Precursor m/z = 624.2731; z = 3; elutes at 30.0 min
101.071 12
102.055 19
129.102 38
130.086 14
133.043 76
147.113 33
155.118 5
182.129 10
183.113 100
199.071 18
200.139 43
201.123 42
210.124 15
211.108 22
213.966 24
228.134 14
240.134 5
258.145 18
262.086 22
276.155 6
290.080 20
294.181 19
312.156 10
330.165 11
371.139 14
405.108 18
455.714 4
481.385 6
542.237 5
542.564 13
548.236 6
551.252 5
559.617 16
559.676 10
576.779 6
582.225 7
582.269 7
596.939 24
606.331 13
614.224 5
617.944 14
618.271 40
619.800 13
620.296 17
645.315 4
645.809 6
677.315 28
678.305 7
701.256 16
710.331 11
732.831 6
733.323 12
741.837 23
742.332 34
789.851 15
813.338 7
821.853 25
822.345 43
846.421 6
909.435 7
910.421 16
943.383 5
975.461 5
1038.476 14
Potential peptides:
1. QVC(cam)EDSLETEKM(ox)EQ(deam)K 85%
2. QVC(cam)EDSLETEKM(ox)EQK picked at isotope +1 5%
Deamidation and a 13C precursor both add about 1 Da.
Calculated mass: 1869.7972 Da | Source protein: Target of EGR1 protein 1 (Toe1, Q9D2E2) | Organism: Mus musculus | Residues the ladder does not order: Q1-V2, E4-D5, L7-E8, T9-E13
What each peak is under the best match:
m/z 101.071: a(1)
m/z 102.055: immonium E
m/z 129.102: y(1)-H2O
m/z 130.086: y(1)-NH3
m/z 133.043: immonium C(cam)
m/z 147.113: y(1)
m/z 200.139: a(2)
m/z 210.124: b(2)-H2O
m/z 211.108: b(2)-NH3
m/z 228.134: b(2)
m/z 258.145: y(2)-H2O
m/z 276.155: y(2)
m/z 312.156: int SLE-H2O
m/z 330.165: int SLE
m/z 371.139: b(3)-NH3
m/z 405.108: int C(cam)ED
m/z 455.714: y(7)^2
m/z 576.779: y(9)^2
m/z 614.224: b(5)-H2O
m/z 618.271: precursor-H2O^3
m/z 620.296: y(10)^2
m/z 701.256: b(6)-H2O
m/z 710.331: y(12)-CH4SO^2
m/z 733.323: y(12)-H2O^2
m/z 742.332: y(12)^2
m/z 813.338: y(13)-H2O^2
m/z 822.345: y(13)^2
m/z 846.421: y(7)-CH4SO
m/z 910.421: y(7)
m/z 943.383: b(8)-H2O
m/z 975.461: y(8)-CH4SO

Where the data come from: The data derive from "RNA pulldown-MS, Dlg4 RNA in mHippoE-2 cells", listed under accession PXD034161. In terms of species, the sample is from Mus musculus. The study seeks RNA-binding proteins that prefer m6A-modified RNA, using a biotinylated RNA bait from a known m6A site in the Dlg4 (PSD-95) mRNA 3'-UTR. Lysates of a mouse hippocampal cell line were pulled down with m6A-RNA, unmodified A-RNA or no RNA, and the eluates were compared by proteomics. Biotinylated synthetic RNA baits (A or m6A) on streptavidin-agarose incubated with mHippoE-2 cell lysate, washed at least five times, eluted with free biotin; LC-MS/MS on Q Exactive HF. The sample: strain: mHippoE-2; material: hippocampal cell line lysate; extract: RNA pulldown, streptavidin-agarose, biotin elution. Proteins were cut into peptides with trypsin. Measurements were performed with Q Exactive HF as the instrument.